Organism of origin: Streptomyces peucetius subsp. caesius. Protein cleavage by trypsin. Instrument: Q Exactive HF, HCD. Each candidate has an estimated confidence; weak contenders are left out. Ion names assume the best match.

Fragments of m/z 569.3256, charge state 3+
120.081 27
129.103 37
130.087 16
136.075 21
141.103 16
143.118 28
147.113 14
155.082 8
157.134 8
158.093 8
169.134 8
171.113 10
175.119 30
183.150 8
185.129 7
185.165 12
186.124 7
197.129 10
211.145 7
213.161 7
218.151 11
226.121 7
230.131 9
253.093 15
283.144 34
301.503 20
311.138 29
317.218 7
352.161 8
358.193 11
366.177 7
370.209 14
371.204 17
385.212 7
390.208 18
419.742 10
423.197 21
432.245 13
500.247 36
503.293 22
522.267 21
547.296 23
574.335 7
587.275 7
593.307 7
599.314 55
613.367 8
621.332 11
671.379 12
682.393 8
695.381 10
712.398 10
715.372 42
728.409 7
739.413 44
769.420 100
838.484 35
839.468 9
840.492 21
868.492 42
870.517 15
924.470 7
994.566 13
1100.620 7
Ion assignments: 120.081: b2-NH3++; 129.103: y1-H2O; 130.087: y1-NH3; 147.113: y1; 185.165: VL-CO internal; 213.161: VL internal; 218.151: y2; 253.093: HD internal; 317.218: y3; 352.161: HDV internal; 366.177: LHD internal; 370.209: y7++; 371.204: b3; 385.212: b7++; 419.742: y8++; 423.197: GLHD internal; 432.245: y4; 500.247: b4; 599.314: b5; 682.393: y6; 695.381: b13++; 712.398: b6; 739.413: y7; 769.420: b7; 838.484: y8; 840.492: a8; 868.492: b8; 994.566: y10
First choice: RVDEVLGVVGLHDVAK (0.99)
Mods: none
Molecular formula: C75H128N22O23
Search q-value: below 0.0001
Measured neutral mass: 1704.955 Da
Further peaks fit a co-eluting peptide: AVIAIHSTALGPALGGTR (3+), giving 171.113: b2; 175.119: y1; 390.208: y4; 503.293: y5; 574.335: y6; 671.379: y7; 728.409: y8